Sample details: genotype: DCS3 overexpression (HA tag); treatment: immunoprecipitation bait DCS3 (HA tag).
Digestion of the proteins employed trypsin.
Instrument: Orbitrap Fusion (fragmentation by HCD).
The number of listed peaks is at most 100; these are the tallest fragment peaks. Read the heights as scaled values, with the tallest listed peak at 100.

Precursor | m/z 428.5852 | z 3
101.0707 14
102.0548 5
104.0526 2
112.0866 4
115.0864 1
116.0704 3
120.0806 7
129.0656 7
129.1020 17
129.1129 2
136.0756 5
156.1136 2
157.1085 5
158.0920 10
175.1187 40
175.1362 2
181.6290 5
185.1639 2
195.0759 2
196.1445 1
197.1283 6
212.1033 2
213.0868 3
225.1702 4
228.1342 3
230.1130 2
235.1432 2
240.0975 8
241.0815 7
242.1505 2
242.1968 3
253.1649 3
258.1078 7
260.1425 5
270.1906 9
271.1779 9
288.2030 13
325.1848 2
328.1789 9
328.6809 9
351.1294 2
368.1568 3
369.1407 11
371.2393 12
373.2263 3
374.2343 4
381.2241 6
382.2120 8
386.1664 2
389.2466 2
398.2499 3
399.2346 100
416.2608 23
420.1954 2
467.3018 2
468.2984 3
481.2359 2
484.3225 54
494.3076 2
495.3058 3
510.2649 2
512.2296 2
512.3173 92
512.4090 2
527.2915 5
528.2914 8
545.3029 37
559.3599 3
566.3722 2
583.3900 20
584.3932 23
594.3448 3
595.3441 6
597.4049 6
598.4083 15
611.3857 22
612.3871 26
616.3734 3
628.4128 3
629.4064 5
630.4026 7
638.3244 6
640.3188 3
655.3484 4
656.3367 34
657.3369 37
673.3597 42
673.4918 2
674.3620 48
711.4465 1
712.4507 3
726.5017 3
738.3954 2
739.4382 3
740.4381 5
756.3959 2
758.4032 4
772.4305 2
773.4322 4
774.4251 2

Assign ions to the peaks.
175.1187 → y1 +R
288.2030 → y2 +I
416.2608 → y3 +Q
545.3029 → y4 +E
673.3597 → y5 +Q
772.4305 → y6 +V
270.1906 → b2 +RL
399.2346 → b3 +E
512.3173 → b4 +L
611.3857 → b5 +V
739.4382 → b6 +Q
157.1085 → y1-H2O
158.0920 → y1-NH3
271.1779 → y2-NH3
398.2499 → y3-H2O
527.2915 → y4-H2O
655.3484 → y5-H2O
656.3367 → y5-NH3
328.1789 → y5-H2O++
253.1649 → b2-NH3
381.2241 → b3-H2O
382.2120 → b3-NH3
494.3076 → b4-H2O
129.1129 → a1
242.1968 → a2
371.2393 → a3
484.3225 → a4
583.3900 → a5
711.4465 → a6
228.1342 → int. VQ
230.1130 → int. QE-CO
240.0975 → int. QE-H2O
242.1505 → int. QI
258.1078 → int. QE
368.1568 → int. QEQ-H2O
386.1664 → int. QEQ
101.0707 → imm Q
102.0548 → imm E
112.0866 → imm R-NH3

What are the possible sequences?
RLELVQEQIR
Confidence in the match: 0.99

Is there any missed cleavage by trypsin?
Cleavage was missed after R1, for a total of 1.